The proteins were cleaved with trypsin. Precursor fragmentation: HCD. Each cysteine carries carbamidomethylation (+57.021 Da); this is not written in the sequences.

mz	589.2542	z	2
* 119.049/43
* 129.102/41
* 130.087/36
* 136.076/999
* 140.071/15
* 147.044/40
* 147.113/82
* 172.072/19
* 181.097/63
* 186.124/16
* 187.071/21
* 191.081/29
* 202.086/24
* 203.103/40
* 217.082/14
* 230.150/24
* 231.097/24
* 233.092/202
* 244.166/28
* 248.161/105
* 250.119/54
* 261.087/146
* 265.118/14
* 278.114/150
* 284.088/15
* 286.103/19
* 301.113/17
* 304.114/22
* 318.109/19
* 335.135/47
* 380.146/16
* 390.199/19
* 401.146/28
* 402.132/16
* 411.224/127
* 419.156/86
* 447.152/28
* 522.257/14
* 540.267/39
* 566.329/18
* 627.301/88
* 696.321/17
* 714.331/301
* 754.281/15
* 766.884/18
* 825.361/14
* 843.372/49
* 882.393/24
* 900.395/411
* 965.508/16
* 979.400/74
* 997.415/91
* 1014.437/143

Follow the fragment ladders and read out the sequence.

The neutral mass of the precursor (m/z 589.2542, 2+) is 1176.494 Da.

The y-ion series, read from the C-terminus, with a start of 19.018 (water plus a proton):
y1 147.113: +128.095 = K
y2 248.161: +101.048 = T
y3 411.224: +163.063 = Y
y4 540.267: +129.043 = E
y5 627.301: +87.034 = S
y6 714.331: +87.030 = S
y7 843.372: +129.041 = E
y8 900.395: +57.023 = G
y9 1014.437: +114.042 = N
Interval from the last y ion to the full peptide (MH+): 163.06 = Y

b series | from N-terminus | start H+ (1.007):
b2 278.114: +277.107 = perhaps N + Y (order unknown)
b3 335.135: +57.021 = G

YNGESSEYTK, calculated mass 1176.493 Da, is the peptide that was matched.

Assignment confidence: 0.99
Ions assigned: 136.076 (imm(Y)); 900.395 (y8); 714.331 (y6); 278.114 (b2); 261.087 (b2-NH3); 1014.437 (y9); 411.224 (y3); 248.161 (y2); 997.415 (y9-NH3); 627.301 (y5); 147.113 (y1); 250.119 (a2); 843.372 (y7); 335.135 (b3); 129.102 (y1-H2O); 540.267 (y4); 130.087 (y1-NH3); 447.152 (b4-NH3); 230.150 (y2-H2O); 304.114 (int. ESS); 187.071 (int. GE); 286.103 (int. ESS-H2O); 318.109 (b3-NH3); 172.072 (int. NG); 696.321 (y6-H2O); 301.113 (int. NGE); 380.146 (int. SEY); 265.118 (int. YT); 825.361 (y7-H2O); 217.082 (int. ES); 522.257 (y4-H2O)